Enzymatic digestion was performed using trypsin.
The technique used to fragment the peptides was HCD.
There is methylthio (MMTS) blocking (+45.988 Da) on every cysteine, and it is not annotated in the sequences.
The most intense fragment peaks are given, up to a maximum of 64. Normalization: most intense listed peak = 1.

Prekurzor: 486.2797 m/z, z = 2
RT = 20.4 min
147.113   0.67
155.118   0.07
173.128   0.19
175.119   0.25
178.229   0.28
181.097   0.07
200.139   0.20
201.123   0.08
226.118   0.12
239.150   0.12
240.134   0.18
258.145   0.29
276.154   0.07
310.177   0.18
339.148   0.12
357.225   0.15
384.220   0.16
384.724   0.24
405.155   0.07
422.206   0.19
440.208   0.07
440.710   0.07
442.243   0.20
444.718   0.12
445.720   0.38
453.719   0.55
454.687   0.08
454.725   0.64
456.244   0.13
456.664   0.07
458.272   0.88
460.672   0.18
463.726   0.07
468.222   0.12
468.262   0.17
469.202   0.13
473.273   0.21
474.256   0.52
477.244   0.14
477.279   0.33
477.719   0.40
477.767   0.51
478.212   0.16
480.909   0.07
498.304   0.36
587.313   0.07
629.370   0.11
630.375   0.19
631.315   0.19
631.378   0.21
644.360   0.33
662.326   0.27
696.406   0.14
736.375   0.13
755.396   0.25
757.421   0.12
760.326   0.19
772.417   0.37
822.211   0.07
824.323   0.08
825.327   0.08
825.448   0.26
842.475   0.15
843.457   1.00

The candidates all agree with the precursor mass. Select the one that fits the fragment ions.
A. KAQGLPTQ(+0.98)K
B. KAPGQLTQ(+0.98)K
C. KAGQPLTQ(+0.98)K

A, peptide KAQGLPTQ(+0.98)K.

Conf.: 99%
Peak annotations:
y1+ 147.113
y2+ 276.154
y4+ 474.256
y6+ 644.360
y7+ 772.417
y8+ 843.457
b2+ 200.139
b5+ 498.304
b7+ 696.406
b8+ 825.448
y2-H2O+ 258.145
y4-H2O+ 456.244
y7-NH3+ 755.396
precursor-H2O++ 477.279
precursor-NH3++ 477.767